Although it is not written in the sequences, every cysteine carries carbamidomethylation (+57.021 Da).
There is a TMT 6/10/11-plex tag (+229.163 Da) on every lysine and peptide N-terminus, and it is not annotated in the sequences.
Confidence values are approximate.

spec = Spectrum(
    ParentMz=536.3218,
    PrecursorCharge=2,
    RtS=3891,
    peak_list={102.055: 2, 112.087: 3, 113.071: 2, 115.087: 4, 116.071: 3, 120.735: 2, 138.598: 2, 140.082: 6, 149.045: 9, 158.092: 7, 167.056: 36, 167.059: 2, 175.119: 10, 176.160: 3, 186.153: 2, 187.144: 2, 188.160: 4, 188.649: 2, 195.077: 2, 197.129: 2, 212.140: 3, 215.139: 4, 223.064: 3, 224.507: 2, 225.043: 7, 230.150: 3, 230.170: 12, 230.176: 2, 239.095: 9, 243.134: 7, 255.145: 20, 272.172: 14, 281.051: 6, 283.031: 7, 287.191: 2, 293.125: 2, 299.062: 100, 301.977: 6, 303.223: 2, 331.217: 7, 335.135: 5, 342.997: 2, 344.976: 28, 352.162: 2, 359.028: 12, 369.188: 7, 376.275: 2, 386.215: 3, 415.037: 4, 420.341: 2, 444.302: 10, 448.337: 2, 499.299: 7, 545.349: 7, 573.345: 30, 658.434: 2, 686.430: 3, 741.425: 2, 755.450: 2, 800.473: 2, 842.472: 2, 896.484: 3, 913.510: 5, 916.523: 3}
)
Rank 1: TLEINPR [99%]
Theoretical neutral mass: 1070.6287 Da
Precursor neutral mass: 1070.629 Da
Fragment assignments:
immonium E: 102.055
immonium R-NH3: 112.087
y1-NH3: 158.092
y1: 175.119
cleaved tag: 230.170
y2-NH3: 255.145
y2: 272.172
a1: 303.223
b1: 331.217
y3-NH3: 369.188
y3: 386.215
b2: 444.302
y4: 499.299
a3: 545.349
b3: 573.345
a4: 658.434
b4: 686.430
y6: 741.425
b5: 800.473

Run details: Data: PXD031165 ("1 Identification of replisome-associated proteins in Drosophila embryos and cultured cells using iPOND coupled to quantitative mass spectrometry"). The sample analysed here came from Drosophila melanogaster. The sample: material: whole embryos; time: 3-5 h after egg laying (post-MZT); extract: iPOND streptavidin pull-down of EdU-labelled nascent chromatin; multiplexed conditions: EdU pulse and thymidine chase replicates. For digestion, trypsin was used. MS/MS fragmentation: HCD.